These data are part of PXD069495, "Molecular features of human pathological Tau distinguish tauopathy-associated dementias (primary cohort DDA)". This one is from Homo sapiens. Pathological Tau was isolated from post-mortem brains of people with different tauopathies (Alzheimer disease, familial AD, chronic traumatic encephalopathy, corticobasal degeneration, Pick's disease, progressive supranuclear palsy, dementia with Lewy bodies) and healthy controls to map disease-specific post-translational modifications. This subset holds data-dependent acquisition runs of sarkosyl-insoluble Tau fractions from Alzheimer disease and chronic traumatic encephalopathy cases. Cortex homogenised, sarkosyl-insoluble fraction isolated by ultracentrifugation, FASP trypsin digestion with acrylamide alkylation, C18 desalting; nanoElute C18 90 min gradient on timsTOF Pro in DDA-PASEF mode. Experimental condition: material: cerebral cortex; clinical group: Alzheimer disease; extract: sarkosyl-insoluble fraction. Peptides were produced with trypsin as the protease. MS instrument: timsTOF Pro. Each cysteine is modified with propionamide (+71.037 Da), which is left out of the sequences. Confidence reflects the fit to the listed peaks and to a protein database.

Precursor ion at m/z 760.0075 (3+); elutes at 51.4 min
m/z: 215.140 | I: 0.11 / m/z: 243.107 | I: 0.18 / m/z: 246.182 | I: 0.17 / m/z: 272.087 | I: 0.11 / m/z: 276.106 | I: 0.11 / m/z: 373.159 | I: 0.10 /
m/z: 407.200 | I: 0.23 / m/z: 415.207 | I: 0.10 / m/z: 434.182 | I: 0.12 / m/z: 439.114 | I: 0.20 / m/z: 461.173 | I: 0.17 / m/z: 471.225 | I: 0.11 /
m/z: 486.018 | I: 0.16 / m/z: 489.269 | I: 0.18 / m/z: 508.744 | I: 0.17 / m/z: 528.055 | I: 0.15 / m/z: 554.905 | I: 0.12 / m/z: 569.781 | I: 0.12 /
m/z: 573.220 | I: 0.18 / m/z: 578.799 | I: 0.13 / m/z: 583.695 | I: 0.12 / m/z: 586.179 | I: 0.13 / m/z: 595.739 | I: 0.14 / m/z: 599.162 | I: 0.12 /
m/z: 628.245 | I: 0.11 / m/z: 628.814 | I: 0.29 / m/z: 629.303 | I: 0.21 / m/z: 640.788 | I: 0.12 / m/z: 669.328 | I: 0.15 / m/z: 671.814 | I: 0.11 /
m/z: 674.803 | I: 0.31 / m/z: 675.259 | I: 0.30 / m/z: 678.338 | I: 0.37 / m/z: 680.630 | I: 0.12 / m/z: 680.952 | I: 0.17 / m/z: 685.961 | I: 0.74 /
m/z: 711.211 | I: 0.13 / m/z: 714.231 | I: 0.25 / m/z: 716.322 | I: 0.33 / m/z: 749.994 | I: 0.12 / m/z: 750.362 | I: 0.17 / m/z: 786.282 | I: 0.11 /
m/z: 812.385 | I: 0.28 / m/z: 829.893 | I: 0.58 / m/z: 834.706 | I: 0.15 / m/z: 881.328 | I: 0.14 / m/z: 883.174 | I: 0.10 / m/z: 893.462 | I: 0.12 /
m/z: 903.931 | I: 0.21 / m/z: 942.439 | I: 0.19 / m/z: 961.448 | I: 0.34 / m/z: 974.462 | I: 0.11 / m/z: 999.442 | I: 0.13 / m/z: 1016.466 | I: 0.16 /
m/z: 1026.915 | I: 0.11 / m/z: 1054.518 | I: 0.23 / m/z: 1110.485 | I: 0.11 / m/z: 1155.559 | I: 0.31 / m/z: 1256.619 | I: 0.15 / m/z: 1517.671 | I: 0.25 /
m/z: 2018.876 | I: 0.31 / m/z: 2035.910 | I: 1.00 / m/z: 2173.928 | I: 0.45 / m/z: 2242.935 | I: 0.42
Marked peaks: 246.182 -> y2 +VK, 489.269 -> y4 +NE, 812.385 -> y7 +GHE, 471.225 -> y8++ +E, 1054.518 -> y9 +L, 1155.559 -> y10 +T, 1256.619 -> y11 +T, 628.814 -> y11++, 678.338 -> y12++ +V, 829.893 -> y14++ +EC, 2035.910 -> y17 +DDF, 243.107 -> b2 +NQ, 569.781 -> y10-NH3++, 669.328 -> y12-H2O++, 2018.876 -> y17-NH3
First choice: NQDDFECVTTLEGHENEVK
Est. probability: 99%
Modifications: only the fixed ones; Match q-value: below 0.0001; From protein: Probable cytosolic iron-sulfur protein assembly protein CIAO1 (CIAO1, O76071); Protein positions: 91-109; Protein's organism: Homo sapiens; Observed mass: 2277.001 Da